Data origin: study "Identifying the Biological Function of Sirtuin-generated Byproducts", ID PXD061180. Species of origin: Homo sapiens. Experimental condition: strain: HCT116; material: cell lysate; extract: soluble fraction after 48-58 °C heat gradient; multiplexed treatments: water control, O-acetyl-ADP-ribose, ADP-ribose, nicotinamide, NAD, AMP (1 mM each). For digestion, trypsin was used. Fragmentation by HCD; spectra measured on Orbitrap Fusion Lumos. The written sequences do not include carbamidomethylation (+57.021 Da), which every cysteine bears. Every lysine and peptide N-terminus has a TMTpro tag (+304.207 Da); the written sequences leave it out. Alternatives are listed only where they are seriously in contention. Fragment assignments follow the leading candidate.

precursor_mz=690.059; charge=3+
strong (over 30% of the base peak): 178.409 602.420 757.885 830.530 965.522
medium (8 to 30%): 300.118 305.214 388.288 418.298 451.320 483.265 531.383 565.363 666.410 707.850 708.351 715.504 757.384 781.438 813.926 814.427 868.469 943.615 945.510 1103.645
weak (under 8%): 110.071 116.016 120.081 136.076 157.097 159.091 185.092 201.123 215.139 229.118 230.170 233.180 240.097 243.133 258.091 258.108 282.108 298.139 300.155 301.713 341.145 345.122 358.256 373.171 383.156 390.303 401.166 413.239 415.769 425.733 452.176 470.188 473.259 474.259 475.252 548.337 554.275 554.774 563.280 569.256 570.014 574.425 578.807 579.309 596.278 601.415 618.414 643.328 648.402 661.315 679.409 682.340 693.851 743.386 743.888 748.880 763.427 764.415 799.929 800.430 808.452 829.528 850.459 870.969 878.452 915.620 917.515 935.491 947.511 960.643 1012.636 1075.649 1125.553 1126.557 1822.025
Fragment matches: 451.320: y1, 565.363: y2, 666.410: y3, 781.438: y4, 868.469: y5, 965.522: y6, 483.265: y6^2+, 1125.553: y7, 563.280: y7^2+, 418.298: b1, 531.383: b2, 602.420: b3, 715.504: b4, 830.530: b5, 943.615: b6, 1103.645: b7, 548.337: y2-17, 648.402: y3-18, 763.427: y4-18, 764.415: y4-17, 850.459: y5-18, 425.733: y5-18^2+, 947.511: y6-18, 474.259: y6-18^2+, 554.275: y7-18^2+, 390.303: a1, 574.425: a3, 915.620: a6, 1075.649: a7, 157.097: internal PS-28, 185.092: internal PS, 201.123: internal LD-28, 229.118: internal LD, 258.091: internal CP, 282.108: internal PSD-18, 300.118: internal PSD, 300.155: internal ALD, 345.122: internal CPS, 401.166: internal PSDT, 413.239: internal LALD, 305.214: cleaved tag, 554.774: y7-18^2+ M+1, 1126.557: y7 M+1
Sequence: ILALDLCPSDTNK, probability 0.99
Share of listed intensity explained: 63%
Cleavages seen: 12 of 12
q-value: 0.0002
Source protein: Pre-mRNA-processing factor 19 (PRPF19, Q9UMS4)
Species: Homo sapiens